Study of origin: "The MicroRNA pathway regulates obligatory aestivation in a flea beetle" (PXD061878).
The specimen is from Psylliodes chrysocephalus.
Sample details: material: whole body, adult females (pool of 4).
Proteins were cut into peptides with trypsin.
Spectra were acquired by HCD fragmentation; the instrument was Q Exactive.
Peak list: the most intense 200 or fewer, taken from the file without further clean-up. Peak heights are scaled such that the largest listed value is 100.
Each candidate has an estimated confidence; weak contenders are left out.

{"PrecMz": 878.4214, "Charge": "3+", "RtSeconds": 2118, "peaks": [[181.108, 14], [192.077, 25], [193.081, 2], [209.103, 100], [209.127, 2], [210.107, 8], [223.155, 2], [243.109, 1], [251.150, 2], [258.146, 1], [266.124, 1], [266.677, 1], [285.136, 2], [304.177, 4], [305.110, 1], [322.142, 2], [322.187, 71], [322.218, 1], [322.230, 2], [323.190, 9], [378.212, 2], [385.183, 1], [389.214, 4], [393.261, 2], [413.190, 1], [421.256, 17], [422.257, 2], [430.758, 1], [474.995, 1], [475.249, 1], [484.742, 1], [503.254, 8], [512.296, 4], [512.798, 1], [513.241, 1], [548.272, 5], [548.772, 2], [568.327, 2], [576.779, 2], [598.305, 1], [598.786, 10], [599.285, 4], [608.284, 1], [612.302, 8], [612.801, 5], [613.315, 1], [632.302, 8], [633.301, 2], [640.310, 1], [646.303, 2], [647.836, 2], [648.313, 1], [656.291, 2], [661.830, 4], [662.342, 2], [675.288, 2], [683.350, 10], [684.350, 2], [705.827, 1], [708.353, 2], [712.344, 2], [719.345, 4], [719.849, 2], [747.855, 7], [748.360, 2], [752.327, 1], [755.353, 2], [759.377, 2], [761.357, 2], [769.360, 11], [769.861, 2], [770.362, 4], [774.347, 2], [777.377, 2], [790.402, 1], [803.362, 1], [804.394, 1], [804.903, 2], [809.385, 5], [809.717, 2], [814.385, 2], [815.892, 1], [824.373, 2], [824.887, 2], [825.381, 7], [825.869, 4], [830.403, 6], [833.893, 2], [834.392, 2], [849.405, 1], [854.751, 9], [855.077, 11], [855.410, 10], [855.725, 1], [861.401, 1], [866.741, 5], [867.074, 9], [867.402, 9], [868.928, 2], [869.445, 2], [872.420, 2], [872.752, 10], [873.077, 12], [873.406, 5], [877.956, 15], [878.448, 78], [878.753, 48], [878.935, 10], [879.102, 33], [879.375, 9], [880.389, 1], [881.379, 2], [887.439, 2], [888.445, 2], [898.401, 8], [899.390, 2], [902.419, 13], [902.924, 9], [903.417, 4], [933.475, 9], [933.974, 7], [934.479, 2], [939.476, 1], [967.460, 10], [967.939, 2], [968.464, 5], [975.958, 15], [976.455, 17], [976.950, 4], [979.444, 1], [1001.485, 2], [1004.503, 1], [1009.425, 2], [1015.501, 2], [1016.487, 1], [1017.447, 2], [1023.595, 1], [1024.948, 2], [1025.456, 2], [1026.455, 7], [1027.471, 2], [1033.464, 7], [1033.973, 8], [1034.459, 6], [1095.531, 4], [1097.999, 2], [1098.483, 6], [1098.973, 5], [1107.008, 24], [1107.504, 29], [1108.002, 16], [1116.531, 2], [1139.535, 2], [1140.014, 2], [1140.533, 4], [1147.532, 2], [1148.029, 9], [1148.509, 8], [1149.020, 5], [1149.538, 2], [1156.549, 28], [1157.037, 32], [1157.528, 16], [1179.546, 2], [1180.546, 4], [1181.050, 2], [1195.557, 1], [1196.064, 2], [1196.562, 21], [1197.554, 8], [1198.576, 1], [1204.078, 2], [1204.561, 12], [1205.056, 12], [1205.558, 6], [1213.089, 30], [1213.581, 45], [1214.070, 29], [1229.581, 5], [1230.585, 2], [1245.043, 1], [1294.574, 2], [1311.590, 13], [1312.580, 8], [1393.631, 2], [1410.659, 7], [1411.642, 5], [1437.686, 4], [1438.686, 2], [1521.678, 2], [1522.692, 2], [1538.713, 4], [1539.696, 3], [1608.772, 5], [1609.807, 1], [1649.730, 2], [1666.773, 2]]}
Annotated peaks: 389.214 y3, 503.254 y4, 632.302 y5, 769.360 y6, 385.183 y6 2+, 898.401 y7, 1026.455 y8, 1139.535 y9, 1196.562 y10, 598.786 y10 2+, 1311.590 y11, 656.291 y11 2+, 1410.659 y12, 705.827 y12 2+, 1538.713 y13, 1666.773 y14, 833.893 y14 2+, 902.419 y15 2+, 975.958 y16 2+, 1033.464 y17 2+, 1107.008 y18 2+, 1156.549 y19 2+, 1213.089 y20 2+, 209.103 b2, 322.187 b3, 421.256 b4, 568.327 b5, 683.350 b6, 830.403 b7, 967.460 b8, 1095.531 b9, 548.272 b9 2+, 612.302 b10 2+, 661.830 b11 2+, 1437.686 b12, 719.345 b12 2+, 747.855 b13 2+, 804.394 b14 2+, 1001.485 b17 2+, 258.146 y2-NH3, 752.327 y6-NH3, 880.389 y7-H2O, 881.379 y7-NH3, 1009.425 y8-NH3, 1179.546 y10-NH3, 1294.574 y11-NH3, 1393.631 y12-NH3, 1521.678 y13-NH3, 761.357 y13-NH3 2+, 1649.730 y14-NH3, 824.887 y14-H2O 2+, 825.381 y14-NH3 2+, 1024.948 y17-NH3 2+, 1097.999 y18-H2O 2+, 1098.483 y18-NH3 2+, 1147.532 y19-H2O 2+, 1148.029 y19-NH3 2+, 1204.078 y20-H2O 2+, 1204.561 y20-NH3 2+, 304.177 b3-H2O, 181.108 a2, 393.261 a4, 939.476 a8, 872.420 parent-H2O 3+, 872.752 parent-NH3 3+, 223.155 int. HL-CO, 243.109 int. NQ, 251.150 int. HL, 266.124 int. HQ, 285.136 int. FH, 413.190 int. FHQ, 210.107 b2 isotope, 323.190 b3 isotope, 422.257 b4 isotope, 548.772 b9 2+ isotope, 599.285 y10 2+ isotope, 612.801 b10 2+ isotope, 633.301 y5 isotope, 684.350 b6 isotope, 719.849 b12 2+ isotope, 748.360 b13 2+ isotope, 770.362 y6 isotope, 804.903 b14 2+ isotope, 834.392 y14 2+ isotope, 902.924 y15 2+ isotope, 968.464 b8 isotope, 976.455 y16 2+ isotope, 976.950 y16 2+ 2nd isotope, 1025.456 y17-NH3 2+ isotope, 1033.973 y17 2+ isotope, 1107.504 y18 2+ isotope, 1108.002 y18 2+ 2nd isotope, 1205.056 y20-NH3 2+ isotope, 1205.558 y20-NH3 2+ 2nd isotope, 1213.581 y20 2+ isotope, 1438.686 b12 isotope, 1522.692 y13-NH3 isotope
Best candidate: AHLVFDFHQQVDGLQEHENNQK
Certainty: almost certain, 99%
PTMs: none; Molecular formula: C115H169N35O37; Calculated monoisotopic mass: 2632.2419 Da; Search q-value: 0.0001; Taxon: Psylliodes chrysocephalus; Precursor neutral mass: 2632.242 Da; Order not fixed by the main ion series: A1-H2, N20-K22